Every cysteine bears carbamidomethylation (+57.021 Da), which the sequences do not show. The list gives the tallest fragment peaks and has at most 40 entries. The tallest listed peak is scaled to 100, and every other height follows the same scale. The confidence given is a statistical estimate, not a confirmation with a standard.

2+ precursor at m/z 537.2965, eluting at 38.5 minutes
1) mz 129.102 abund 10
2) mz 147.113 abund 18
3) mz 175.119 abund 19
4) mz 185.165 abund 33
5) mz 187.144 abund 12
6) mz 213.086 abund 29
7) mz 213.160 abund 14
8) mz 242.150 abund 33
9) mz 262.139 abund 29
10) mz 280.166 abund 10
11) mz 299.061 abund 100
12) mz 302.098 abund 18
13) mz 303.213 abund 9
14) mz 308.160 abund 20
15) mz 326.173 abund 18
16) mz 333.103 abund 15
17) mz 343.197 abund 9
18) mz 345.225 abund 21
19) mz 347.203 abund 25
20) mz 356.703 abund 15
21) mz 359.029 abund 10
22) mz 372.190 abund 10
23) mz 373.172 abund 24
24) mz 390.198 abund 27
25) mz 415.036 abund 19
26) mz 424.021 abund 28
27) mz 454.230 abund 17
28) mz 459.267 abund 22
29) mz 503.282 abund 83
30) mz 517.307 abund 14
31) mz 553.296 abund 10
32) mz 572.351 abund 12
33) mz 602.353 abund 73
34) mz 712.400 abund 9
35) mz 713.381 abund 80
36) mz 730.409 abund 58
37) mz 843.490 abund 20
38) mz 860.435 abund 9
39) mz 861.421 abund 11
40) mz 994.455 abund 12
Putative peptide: ETIQVLQDK (near certain, 99%)
Mods: none
Explained intensity: 62%
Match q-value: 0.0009
Fragment assignments: y4+ (503.282); y6-NH3+ (713.381); y5+ (602.353); y6+ (730.409); internal-VL-CO (185.165); internal-IQ (242.150); b2-H2O+ (213.086); y2+ (262.139); y3+ (390.198); y3-NH3+ (373.172); y7+ (843.490); y1+ (147.113); b3-H2O+ (326.173); b4-H2O+ (454.230); y6-H2O++ (356.703); internal-VL (213.160); y1-H2O+ (129.102); b5-H2O+ (553.296); y3-H2O+ (372.190); y6-H2O+ (712.400); internal-TIQ (343.197)

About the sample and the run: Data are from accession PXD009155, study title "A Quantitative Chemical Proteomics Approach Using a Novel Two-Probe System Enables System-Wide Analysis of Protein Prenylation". The study covers Homo sapiens and Mus musculus. enzyme=trypsin. For these measurements the instrument was Q Exactive.